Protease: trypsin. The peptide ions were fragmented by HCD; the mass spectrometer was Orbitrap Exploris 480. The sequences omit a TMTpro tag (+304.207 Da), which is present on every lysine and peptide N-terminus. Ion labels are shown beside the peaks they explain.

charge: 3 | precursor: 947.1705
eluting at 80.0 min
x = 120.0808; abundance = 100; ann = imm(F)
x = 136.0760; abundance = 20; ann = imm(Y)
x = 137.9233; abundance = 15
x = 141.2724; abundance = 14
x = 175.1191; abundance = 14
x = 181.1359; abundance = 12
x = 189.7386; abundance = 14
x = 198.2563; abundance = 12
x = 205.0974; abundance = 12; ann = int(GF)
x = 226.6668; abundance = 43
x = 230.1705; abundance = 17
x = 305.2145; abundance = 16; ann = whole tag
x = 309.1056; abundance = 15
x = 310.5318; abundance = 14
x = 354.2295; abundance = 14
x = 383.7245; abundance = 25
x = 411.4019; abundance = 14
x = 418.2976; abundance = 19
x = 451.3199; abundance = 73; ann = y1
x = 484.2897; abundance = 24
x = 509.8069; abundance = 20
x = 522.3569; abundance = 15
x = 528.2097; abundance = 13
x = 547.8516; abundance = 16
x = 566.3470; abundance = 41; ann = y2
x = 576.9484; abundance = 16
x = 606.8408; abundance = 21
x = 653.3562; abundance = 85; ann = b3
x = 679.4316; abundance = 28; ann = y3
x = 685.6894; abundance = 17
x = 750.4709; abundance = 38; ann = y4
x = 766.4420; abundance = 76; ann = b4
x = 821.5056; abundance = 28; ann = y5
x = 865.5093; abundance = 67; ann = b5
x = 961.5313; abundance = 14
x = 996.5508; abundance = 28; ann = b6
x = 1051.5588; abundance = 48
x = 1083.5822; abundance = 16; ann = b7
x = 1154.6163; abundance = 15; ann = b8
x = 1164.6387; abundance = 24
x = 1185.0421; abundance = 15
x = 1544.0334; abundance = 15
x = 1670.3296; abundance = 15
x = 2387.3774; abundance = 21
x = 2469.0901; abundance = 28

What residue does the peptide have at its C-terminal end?
It is lysine (K).

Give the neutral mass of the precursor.
2838.490 Da, i.e. (m/z − 1.00728) × 3.

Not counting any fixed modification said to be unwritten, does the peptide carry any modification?
No, there is none to report.

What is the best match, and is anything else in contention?
- YNALVMSAFNNDAGFVAALDK (0.99)

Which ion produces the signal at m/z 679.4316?
m/z: 679.4316 | Ion: y3 | Description: the last 3 residues (LDK), charge 1+

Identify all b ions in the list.
b3, b4, b5, b6, b7 and b8.